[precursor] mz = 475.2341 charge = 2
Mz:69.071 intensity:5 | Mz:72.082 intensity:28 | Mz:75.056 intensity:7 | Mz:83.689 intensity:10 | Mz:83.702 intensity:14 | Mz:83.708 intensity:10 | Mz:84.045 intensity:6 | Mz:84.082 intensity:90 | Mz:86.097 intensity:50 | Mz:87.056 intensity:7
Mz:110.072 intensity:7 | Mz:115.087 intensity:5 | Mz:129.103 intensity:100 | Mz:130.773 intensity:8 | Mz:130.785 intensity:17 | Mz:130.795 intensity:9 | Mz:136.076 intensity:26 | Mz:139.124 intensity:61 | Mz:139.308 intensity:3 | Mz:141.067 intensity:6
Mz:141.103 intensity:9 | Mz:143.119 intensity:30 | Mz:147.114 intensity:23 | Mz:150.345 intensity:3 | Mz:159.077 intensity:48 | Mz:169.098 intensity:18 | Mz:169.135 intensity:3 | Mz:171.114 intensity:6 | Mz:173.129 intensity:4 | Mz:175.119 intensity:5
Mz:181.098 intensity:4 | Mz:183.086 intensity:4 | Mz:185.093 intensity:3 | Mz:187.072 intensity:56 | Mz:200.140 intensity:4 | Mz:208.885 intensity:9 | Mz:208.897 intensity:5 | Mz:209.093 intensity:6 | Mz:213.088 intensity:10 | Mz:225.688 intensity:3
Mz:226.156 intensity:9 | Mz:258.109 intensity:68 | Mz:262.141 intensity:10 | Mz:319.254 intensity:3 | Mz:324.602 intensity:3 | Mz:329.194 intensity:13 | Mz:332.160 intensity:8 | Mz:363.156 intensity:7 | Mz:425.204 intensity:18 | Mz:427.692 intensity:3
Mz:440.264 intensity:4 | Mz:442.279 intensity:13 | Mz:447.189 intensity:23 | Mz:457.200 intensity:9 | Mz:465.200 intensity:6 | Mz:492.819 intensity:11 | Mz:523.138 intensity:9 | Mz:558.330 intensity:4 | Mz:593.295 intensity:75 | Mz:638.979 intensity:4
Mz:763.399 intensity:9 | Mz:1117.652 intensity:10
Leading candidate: DAAVPAYDK
Chance of being right: 99%
PTMs: none
Formula: C42H64N10O15
Monoisotopic mass: 948.4553 Da
Error: -1.7 ppm
Backbone bonds with an ion: 6 of 8
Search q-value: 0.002
Protein match: Syntaxin-binding protein 2 (STXBP2, Q15833)
Position in protein: 395-403
Precursor neutral mass: 948.454 Da
Fragment annotation: 147.114 -> y1 | 262.141 -> y2 | 425.204 -> y3 | 593.295 -> y5 | 763.399 -> y7 | 187.072 -> b2 | 258.109 -> b3 | 129.103 -> y1-H2O | 159.077 -> a2 | 332.160 -> PAY internal | 447.189 -> PAYD internal | 72.082 -> imm V | 84.082 -> imm K-NH3 | 136.076 -> imm Y

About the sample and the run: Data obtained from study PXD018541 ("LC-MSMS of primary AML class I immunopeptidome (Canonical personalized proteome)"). Source species: Homo sapiens. Sample details: material: leukemic blasts; clinical group: acute myeloid leukemia; extract: MHC class I peptides. The experiment did not involve protease digestion of the sample. Measured on Q Exactive HF.